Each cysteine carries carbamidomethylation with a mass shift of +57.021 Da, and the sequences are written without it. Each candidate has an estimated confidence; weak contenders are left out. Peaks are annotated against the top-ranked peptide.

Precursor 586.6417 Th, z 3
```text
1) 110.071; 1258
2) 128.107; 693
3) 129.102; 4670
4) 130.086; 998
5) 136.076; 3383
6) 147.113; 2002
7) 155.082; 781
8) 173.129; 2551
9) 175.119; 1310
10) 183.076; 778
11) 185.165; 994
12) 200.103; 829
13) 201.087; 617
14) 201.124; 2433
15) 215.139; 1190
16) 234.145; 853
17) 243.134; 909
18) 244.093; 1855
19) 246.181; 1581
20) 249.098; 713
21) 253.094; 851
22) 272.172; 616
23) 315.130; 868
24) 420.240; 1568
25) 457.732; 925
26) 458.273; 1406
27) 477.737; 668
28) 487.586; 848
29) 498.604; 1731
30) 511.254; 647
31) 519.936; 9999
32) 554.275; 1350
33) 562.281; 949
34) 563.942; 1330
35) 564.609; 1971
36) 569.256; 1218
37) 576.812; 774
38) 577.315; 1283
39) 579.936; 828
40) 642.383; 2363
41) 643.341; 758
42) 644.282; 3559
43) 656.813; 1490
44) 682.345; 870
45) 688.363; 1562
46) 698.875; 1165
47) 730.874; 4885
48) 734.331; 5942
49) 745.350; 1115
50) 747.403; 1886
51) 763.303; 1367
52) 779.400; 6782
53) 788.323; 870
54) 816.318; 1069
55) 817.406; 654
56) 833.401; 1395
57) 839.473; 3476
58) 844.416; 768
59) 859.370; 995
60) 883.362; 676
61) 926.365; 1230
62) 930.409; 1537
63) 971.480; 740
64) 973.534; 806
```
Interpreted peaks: y(1)+ at 147.113; y(2)+ at 246.181; y(6)+ at 642.383; y(13)++ at 682.345; y(14)++ at 730.874; y(14)+++ at 487.586; y(15)++ at 779.400; y(15)+++ at 519.936; b(2)+ at 201.124; y(1)-H2O+ at 129.102; y(1)-NH3+ at 130.086; y(14)-CH4SO++ at 698.875; y(15)-CH4SO++ at 747.403; a(2)+ at 173.129
Interpretation: VTPPSSM(+15.99)GSQKPVAEVK (very likely)
PTMs: oxidation on M7
Calculated mass: 1756.9029 Da
Intensity explained: 40%
Bond coverage: 6 of 16
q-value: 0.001
Protein's organism: Mus musculus

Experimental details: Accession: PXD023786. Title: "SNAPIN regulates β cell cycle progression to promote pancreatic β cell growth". Sample from Mus musculus. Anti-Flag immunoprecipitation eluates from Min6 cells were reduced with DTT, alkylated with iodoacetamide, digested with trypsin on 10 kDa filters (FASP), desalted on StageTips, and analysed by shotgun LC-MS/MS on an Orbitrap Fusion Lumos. Conditions of this sample: strain: Min6; material: pancreatic beta cell line cells; treatment: anti-Flag pull-down; extract: Flag immunoprecipitation eluate. Cleavage enzyme: trypsin. Recorded with HCD fragmentation (instrument: Orbitrap Fusion Lumos).